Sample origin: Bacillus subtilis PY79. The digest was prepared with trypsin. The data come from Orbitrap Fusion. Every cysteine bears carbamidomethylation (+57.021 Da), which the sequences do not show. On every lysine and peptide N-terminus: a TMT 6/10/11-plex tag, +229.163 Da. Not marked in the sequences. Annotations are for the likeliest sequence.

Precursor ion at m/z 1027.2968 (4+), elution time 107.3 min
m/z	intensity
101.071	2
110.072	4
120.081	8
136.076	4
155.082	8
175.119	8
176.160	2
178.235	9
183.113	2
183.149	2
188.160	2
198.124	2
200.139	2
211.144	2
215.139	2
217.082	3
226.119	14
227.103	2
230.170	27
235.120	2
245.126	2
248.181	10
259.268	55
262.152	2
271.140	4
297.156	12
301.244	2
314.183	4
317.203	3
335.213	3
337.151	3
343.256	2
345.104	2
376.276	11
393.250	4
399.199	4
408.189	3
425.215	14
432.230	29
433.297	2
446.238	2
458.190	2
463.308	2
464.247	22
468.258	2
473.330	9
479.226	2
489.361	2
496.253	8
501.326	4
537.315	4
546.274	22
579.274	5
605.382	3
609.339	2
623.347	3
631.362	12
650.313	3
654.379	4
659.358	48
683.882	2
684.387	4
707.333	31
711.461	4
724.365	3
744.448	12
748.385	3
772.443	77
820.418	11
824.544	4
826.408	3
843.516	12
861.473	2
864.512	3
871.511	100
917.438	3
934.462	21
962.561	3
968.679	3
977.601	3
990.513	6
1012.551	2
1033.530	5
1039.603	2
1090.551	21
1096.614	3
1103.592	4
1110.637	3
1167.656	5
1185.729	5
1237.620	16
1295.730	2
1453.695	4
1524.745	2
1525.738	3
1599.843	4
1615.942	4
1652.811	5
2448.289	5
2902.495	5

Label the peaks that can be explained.
101.071 = Q immonium, 120.081 = F immonium, 155.082 = internal-PG, 175.119 = y1, 217.082 = internal-SE, 226.119 = internal-PGA, 230.170 = intact tag, 245.126 = y2-NH3, 262.152 = y2, 271.140 = internal-AAQ, 297.156 = internal-PGAA, 317.203 = b1, 425.215 = internal-PGAAQ, 446.238 = y4-H2O, 464.247 = y4, 496.253 = internal-PGAAQA, 546.274 = b3, 579.274 = y5, 631.362 = a4, 650.313 = y6, 659.358 = b4, 707.333 = y7, 744.448 = a5, 748.385 = internal-DQM[Oxidation]K, 772.443 = b5, 820.418 = y8, 843.516 = a6, 871.511 = b6, 917.438 = y9-NH3, 934.462 = y9, 1033.530 = y10, 1090.551 = y11, 1096.614 = b9, 1167.656 = b10, 1237.620 = y12, 1295.730 = b11, 1453.695 = y14, 1524.745 = y15, 1525.738 = y15 M+1, 2448.289 = y21-CH4SO

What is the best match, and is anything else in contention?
{"SNDLLVPGAAQAIDQM[Oxidation]KLEIASEFGVNLGADTTSR": "98%"}

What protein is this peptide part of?
Small, acid-soluble spore protein B (sspB, P04832), residues 7 to 41.

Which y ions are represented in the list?
y1, y2, y4, y5, y6, y7, y8, y9, y10, y11, y12, y14 and y15.

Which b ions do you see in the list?
b1, b3, b4, b5, b6, b9, b10 and b11.